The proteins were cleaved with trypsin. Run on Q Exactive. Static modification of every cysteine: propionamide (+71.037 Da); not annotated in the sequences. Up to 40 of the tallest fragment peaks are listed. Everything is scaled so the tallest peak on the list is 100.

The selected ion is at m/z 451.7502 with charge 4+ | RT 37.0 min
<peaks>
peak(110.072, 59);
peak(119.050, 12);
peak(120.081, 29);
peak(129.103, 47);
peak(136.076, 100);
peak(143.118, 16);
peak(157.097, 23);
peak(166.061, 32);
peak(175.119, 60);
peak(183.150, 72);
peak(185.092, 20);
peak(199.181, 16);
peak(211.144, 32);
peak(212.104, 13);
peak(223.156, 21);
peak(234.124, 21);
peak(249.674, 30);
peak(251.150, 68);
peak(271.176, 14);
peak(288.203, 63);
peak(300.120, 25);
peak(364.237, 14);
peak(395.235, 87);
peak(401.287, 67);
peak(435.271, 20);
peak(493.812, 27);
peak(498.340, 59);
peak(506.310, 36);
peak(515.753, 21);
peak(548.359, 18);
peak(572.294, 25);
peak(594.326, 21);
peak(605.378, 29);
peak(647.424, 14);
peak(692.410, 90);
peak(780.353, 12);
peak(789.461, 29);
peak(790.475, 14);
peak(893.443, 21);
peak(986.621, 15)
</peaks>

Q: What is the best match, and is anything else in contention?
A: IHLTELHPSDYPLLR - 99%

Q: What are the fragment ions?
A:
110.072: imm. H
136.076: imm. Y
157.097: PS-28 internal
175.119: y1
183.150: PL-28 internal
185.092: PS internal
211.144: PL internal
223.156: a2
249.674: y4^2
251.150: b2
271.176: y2-17
288.203: y2
300.120: PSD internal
364.237: b3
401.287: y3
498.340: y4
572.294: b10^2
594.326: b5

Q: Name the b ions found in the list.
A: b2, b3, b5 and b10.

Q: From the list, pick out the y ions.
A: y1, y2, y3 and y4.

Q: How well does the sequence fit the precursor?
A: Using the theoretical m/z of 451.7493, one obtains an error of +2.1 ppm.

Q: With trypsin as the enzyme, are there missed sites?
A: The peptide contains none.